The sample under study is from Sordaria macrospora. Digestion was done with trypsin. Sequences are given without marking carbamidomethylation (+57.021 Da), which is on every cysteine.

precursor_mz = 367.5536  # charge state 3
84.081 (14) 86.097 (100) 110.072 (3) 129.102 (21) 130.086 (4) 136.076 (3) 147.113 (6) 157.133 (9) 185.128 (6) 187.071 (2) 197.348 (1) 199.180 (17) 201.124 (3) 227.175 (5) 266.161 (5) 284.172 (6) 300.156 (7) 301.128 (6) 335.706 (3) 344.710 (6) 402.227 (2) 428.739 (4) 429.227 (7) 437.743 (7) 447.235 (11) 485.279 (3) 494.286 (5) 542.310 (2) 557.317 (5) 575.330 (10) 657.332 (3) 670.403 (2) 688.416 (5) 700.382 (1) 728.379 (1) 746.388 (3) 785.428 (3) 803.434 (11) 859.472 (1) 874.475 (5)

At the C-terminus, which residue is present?
K, that is, lysine.

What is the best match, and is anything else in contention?
ILADIKYHK 0.99

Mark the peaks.
y1 +K at 147.113, y2 +H at 284.172, y3 +Y at 447.235, y4 +K at 575.330, y5 +I at 688.416, y5 2+ at 344.710, y6 +D at 803.434, y6 2+ at 402.227, y7 +A at 874.475, y7 2+ at 437.743, y8 2+ +L at 494.286, b2 +IL at 227.175, y1-H2O at 129.102, y1-NH3 at 130.086, y2-H2O at 266.161, y4-H2O at 557.317, y6-H2O at 785.428, y7-H2O 2+ at 428.739, y7-NH3 2+ at 429.227, y8-H2O 2+ at 485.279, a2 at 199.180, internal LA-CO at 157.133, internal LA at 185.128, internal AD at 187.071, internal LAD at 300.156, internal YH at 301.128, internal IKYH at 542.310, imm(K-NH3) at 84.081, imm(L/I) at 86.097, imm(H) at 110.072, imm(Y) at 136.076

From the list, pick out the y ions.
y1, y2, y3, y4, y5, y6, y7 and y8.

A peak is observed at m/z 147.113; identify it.
m/z 147.113 is identified as y1, representing the last residue (K), charge 1+.